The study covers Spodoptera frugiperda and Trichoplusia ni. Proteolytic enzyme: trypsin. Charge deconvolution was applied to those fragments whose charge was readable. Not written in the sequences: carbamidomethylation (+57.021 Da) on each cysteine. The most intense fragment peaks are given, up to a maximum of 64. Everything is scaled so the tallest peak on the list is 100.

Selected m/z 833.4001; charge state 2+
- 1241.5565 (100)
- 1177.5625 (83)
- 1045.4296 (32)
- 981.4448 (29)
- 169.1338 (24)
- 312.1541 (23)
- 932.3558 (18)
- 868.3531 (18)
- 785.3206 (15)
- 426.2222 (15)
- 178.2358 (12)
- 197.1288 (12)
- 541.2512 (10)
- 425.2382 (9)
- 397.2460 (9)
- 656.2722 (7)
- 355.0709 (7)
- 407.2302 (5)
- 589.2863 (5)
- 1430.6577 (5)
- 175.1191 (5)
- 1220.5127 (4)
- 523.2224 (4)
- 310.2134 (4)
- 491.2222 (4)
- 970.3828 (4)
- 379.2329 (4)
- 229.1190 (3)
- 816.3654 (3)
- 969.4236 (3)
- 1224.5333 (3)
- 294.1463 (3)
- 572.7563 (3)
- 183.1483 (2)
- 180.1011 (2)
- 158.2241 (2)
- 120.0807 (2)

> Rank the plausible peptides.
(pyro)-QVTLPVLM(ox)EDDNHR
Confidence: 0.99

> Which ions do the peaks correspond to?
169.1338: int(PV-CO)
175.1191: y1
197.1288: int(PV)
294.1463: b3-H2O
310.2134: int(LPV)
312.1541: b3
397.2460: a4
407.2302: b4-H2O
425.2382: b4
426.2222: y3
491.2222: y8-CH4SO++
523.2224: y8++
541.2512: y4
572.7563: y9++
656.2722: y5
785.3206: y6
868.3531: y7-CH4SO
932.3558: y7
981.4448: y8-CH4SO
1045.4296: y8
1177.5625: y10-CH4SO
1224.5333: y10-NH3
1241.5565: y10